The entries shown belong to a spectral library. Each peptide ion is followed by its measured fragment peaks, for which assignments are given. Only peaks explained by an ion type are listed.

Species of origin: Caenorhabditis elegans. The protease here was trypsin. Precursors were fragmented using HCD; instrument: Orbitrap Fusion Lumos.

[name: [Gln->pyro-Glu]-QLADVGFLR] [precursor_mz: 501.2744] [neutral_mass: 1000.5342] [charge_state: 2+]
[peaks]
120.081 9% imm. F
175.119 12% y1
187.072 5% int. AD
197.129 12% a2
225.124 7% b2
268.166 9% a3
288.205 12% y2
296.162 12% b3
411.189 26% b4
435.272 9% y3
492.295 100% y4
591.368 32% y5
706.392 24% y6
END
Est. probability: 0.99

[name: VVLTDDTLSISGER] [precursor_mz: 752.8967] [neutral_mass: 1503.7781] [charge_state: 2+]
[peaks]
171.150 77% a2
175.119 40% y1
197.129 17% int. LT-H2O
199.145 100% b2
215.140 22% int. LT
448.219 24% y4
648.332 53% y6
761.412 24% y7
862.468 42% y8
977.497 27% y9
1092.515 51% y10
1093.522 52% y10 iso1
1193.572 98% y11
1306.653 72% y12
1307.650 76% y12 iso1
END
Est. probability: 0.99

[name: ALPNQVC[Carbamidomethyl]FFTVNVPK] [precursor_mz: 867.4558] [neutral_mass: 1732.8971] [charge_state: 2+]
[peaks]
129.103 9% y1-H2O
147.114 7% y1
157.134 13% a2
201.123 8% int. TV
212.104 52% int. PN
226.155 15% y2-H2O
227.140 7% y2-NH3
244.167 100% y2
315.167 12% int. TVN
340.164 72% int. PNQ
343.236 10% y3
439.233 34% int. PNQV
455.179 6% int. C[Carbamidomethyl]FF
457.279 13% y4
556.348 10% y5
657.398 21% y6
746.331 13% int. PNQVC[Carbamidomethyl]F
766.885 12% y13-NH3²⁺
775.399 29% y13²⁺
804.467 20% y7
823.414 10% y14-NH3²⁺
831.928 7% y14²⁺
951.533 24% y8
1111.562 77% y9
1210.633 44% y10
1338.680 13% y11
1452.730 10% y12
END
Est. probability: 0.99